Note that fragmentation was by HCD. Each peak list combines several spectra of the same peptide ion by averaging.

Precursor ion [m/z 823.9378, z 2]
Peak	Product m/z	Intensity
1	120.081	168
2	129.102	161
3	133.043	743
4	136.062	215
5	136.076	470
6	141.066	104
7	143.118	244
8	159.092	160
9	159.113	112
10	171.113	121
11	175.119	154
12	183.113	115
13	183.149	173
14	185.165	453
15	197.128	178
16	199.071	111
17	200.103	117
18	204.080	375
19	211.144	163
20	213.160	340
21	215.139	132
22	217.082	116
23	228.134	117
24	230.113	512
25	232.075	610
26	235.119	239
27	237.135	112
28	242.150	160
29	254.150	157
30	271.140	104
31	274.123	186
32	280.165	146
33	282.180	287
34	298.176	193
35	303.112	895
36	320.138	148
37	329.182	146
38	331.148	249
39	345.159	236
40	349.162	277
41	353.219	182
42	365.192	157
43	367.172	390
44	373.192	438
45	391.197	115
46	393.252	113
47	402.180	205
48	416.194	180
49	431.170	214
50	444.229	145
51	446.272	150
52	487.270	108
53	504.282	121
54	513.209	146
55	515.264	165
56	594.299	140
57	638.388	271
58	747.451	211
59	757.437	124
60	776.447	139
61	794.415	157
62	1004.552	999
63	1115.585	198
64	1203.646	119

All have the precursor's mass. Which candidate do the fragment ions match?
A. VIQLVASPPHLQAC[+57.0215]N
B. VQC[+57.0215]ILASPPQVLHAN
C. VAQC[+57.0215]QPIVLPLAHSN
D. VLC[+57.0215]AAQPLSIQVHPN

D = VLC[+57.0215]AAQPLSIQVHPN.

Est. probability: 99%
Assigned peaks:
y9+ 1004.552
internal-C[+57.0215]AA 303.112
imm C(cam) 133.043
y2+ 230.113
a2+ 185.165
b3+ 373.192
y3+ 367.172
b2+ 213.160
y3-H2O+ 349.162
internal-PLSIQV 638.388
internal-LC[+57.0215]A 345.159
internal-C[+57.0215]AAQ 431.170
y10-NH3+ 1115.585
internal-PLS 298.176
internal-LC[+57.0215]AA 416.194
b5+ 515.264
internal-QVH 365.192
y7+ 794.415
internal-PLS-H2O 280.165
internal-SIQ 329.182
b4+ 444.229
y5+ 594.299
y11+ 1203.646
a5+ 487.270
internal-AAQ 271.140